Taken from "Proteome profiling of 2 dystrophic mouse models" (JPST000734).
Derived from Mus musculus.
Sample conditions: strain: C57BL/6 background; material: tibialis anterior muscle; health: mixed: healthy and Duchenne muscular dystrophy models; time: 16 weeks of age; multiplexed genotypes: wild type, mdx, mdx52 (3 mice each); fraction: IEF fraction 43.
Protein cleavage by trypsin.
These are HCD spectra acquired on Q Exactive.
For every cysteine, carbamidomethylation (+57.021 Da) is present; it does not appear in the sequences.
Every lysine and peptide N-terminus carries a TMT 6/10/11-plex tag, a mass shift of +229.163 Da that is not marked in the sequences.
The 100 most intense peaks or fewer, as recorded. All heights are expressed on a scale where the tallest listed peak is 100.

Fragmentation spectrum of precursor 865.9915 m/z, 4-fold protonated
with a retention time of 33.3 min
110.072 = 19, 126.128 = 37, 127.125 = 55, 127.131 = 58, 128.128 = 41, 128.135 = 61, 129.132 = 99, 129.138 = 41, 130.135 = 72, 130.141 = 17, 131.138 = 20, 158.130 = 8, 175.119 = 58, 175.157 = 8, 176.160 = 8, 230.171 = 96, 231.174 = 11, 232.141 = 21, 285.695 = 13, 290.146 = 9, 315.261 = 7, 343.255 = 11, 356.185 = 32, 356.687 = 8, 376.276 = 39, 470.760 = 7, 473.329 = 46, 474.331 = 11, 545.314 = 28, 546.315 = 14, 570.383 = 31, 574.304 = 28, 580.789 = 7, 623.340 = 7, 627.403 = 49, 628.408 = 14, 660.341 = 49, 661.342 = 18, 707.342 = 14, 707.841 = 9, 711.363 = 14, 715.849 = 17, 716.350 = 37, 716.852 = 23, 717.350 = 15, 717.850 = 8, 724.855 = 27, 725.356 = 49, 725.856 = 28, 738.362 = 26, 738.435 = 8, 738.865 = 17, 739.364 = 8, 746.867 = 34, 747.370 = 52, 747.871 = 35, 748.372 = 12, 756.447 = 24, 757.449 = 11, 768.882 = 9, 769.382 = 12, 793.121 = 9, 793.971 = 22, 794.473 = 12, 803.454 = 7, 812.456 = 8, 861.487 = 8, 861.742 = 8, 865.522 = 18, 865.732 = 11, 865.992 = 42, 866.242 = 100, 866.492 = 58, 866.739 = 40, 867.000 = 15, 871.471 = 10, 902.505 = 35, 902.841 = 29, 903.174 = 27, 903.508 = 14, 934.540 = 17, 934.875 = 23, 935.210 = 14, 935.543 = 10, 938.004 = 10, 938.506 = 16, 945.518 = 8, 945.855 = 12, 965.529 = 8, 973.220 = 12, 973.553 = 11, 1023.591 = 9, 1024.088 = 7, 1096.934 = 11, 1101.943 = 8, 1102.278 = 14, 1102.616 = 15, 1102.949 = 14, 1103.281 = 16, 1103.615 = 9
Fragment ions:
- 866.242: p^4+ isotope
- 129.132: reporter
- 230.171: intact tag
- 130.135: reporter
- 128.135: reporter
- 127.131: reporter
- 866.492: p^4+ 2nd isotope
- 127.125: reporter
- 627.403: y4
- 660.341: b4
- 473.329: y2
- 865.992: p^4+
- 128.128: reporter
- 129.138: reporter
- 866.739: p^4+ 3rd isotope
- 376.276: y1
- 126.128: reporter
- 902.505: b16^3+
- 570.383: y3
- 902.841: b16^3+ isotope
- 545.314: b3
- 903.174: b16^3+ 2nd isotope
- 756.447: y5
- 934.875: y17^3+ isotope
- 793.971: b8^2+
- 131.138: reporter
- 661.342: b4 isotope
- 934.540: y17^3+
- 130.141: reporter
- 938.506: y13^2+ isotope
- 628.408: y4 isotope
- 935.210: y17^3+ 2nd isotope
- 903.508: b16^3+ 3rd isotope
- 546.315: b3 isotope
- 285.695: y3^2+
- 794.473: b8^2+ isotope
- 945.855: b17^3+ isotope
- 757.449: y5 isotope
- 474.331: y2 isotope
- 231.174: intact tag isotope
- 343.255: b1
- 938.004: y13^2+
- 871.471: y6
- 935.543: y17^3+ 3rd isotope
- 945.518: b17^3+
- 861.742: p-17^4+
- 738.435: y5-18
- 861.487: p-18^4+
- 315.261: a1
Proposed peptide: LSDDKPKDSKSEETLDEGPPK [near certain, 99%]
Theoretical neutral mass: 3459.9323 Da | Precursor error: +1.3 ppm | Share of listed intensity explained: 63% | Bond coverage: 10 of 20 | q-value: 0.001 | Protein match: Peptidyl-prolyl cis-trans isomerase FKBP3 (Fkbp3, Q62446) | Organism: Mus musculus | Neutral mass: 3459.937 Da | Residues whose order the peaks leave open: S2-D3, K5-D8, S9-L15